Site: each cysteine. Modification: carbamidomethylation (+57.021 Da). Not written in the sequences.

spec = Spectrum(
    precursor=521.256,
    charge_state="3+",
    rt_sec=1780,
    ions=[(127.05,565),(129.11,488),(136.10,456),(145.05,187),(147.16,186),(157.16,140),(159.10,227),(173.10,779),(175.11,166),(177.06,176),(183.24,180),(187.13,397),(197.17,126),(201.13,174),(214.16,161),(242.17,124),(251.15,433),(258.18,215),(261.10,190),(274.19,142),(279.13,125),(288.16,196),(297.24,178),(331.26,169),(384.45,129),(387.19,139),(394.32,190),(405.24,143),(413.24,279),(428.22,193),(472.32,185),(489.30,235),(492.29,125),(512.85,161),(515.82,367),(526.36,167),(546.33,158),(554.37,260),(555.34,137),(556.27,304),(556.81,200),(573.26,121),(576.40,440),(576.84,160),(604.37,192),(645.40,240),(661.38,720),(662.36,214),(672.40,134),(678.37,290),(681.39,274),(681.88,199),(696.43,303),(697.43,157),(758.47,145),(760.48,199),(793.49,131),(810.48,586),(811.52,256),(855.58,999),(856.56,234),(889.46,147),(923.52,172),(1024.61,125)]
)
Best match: GDDYSTLNGLLHEK (99%)
Modifications: none; Formula: C67H104N18O25; Theoretical neutral mass: 1560.7420 Da; Share of listed intensity explained: 33%; Bonds covered: 9 of 13; Protein: CBS domain containing protein (Nmar_1007, A9A3H1); Organism: Nitrosopumilus maritimus; Observed mass: 1560.746 Da; Residues the ladder does not order: G1-D2, T6-L7, G9-L10, H12-E13
Fragment annotation: 129.11 y1-H2O+, 136.10 Y immonium, 145.05 a2+, 147.16 y1+, 173.10 b2+, 258.18 y2-H2O+, 288.16 b3+, 413.24 y3+, 512.85 y9++, 526.36 y4+, 556.27 y10++, 678.37 y6-H2O+, 696.43 y6+, 697.43 y6+ M+1, 810.48 y7+, 811.52 y7+ M+1, 923.52 y8+ or b9+, 1024.61 y9+

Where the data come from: This one is from Nitrosopumilus maritimus SCM1. Experimental condition: strain: SCM1; material: whole cells; medium: trace metal clean medium with 1 mM ammonia. The digest was prepared with trypsin. The data come from Orbitrap Fusion. The fragment scans are low resolution (about ±0.5 m/z).